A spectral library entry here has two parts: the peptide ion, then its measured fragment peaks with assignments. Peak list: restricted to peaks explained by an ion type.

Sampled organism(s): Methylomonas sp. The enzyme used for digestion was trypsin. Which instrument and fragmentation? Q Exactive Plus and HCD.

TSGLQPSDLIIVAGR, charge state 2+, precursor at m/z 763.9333
m/z: 101.072 | I: 182 Imm-Q
m/z: 143.118 | I: 130 internal-GL-CO
m/z: 171.077 | I: 46 b2-H2O
m/z: 171.113 | I: 98 internal-GL
m/z: 175.119 | I: 82 y1
m/z: 189.087 | I: 62 b2
m/z: 199.181 | I: 30 internal-LI-CO
m/z: 227.176 | I: 37 internal-LI
m/z: 228.098 | I: 231 b3-H2O
m/z: 242.150 | I: 46 internal-LQ
m/z: 246.109 | I: 219 b3
m/z: 258.143 | I: 39 internal-SGL
m/z: 299.174 | I: 37 internal-GLQ
m/z: 303.177 | I: 64 y3
m/z: 331.198 | I: 198 a4
m/z: 341.183 | I: 35 b4-H2O
m/z: 359.193 | I: 119 b4
m/z: 402.245 | I: 75 y4
m/z: 413.204 | I: 42 internal-PSDL
m/z: 469.241 | I: 42 b5-H2O
m/z: 487.254 | I: 36 b5
m/z: 515.331 | I: 102 y5
m/z: 526.287 | I: 42 internal-PSDLI
m/z: 575.832 | I: 77 y11-H2O^2+
m/z: 628.414 | I: 55 y6
m/z: 639.377 | I: 35 internal-PSDLII
m/z: 741.499 | I: 140 y7
m/z: 943.554 | I: 59 y9
m/z: 1040.611 | I: 999 y10
m/z: 1151.644 | I: 99 y11-NH3
m/z: 1168.670 | I: 77 y11
Reliability: 99%